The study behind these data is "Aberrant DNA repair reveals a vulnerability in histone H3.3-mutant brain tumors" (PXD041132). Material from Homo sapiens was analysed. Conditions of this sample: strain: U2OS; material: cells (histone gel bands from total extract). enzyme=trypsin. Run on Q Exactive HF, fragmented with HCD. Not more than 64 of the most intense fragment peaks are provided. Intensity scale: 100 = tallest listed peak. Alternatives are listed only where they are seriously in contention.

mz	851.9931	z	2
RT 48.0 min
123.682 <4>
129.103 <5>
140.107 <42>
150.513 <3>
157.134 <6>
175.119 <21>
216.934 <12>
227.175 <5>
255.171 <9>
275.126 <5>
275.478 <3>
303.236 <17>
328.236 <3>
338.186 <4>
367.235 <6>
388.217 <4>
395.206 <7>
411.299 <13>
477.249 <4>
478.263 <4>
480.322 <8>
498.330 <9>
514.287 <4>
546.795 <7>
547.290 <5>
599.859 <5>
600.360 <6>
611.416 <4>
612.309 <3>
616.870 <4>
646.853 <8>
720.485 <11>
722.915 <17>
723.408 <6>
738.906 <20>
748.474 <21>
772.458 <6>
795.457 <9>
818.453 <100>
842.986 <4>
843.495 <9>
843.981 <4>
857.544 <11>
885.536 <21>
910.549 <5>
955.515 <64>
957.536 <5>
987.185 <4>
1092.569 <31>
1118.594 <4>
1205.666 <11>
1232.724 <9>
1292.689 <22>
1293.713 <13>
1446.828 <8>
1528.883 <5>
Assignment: ILK[+56.0262]SLHHPNIVGYR (fairly high, 90%)
Modifications: propionylation on K3
Elemental formula: C79H127N23O19
Bond coverage: 10 of 13
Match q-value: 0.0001
Organism: Homo sapiens
Precursor neutral mass: 1701.972 Da
Matched peaks:
y1	175.119
b2	227.175
HH internal	275.126
y2	338.186
y3	395.206
b3	411.299
y4-17	477.249
y8^2	478.263
b4-18	480.322
b4	498.330
y9^2	546.795
b5	611.416
y11^2	646.853
a6	720.485
y12^2	738.906
b6	748.474
y13^2	795.457
y7	818.453
parent-18^2	842.986
a7	857.544
b7	885.536
y8	955.515
y9	1092.569
y10	1205.666
y11	1292.689
b13	1528.883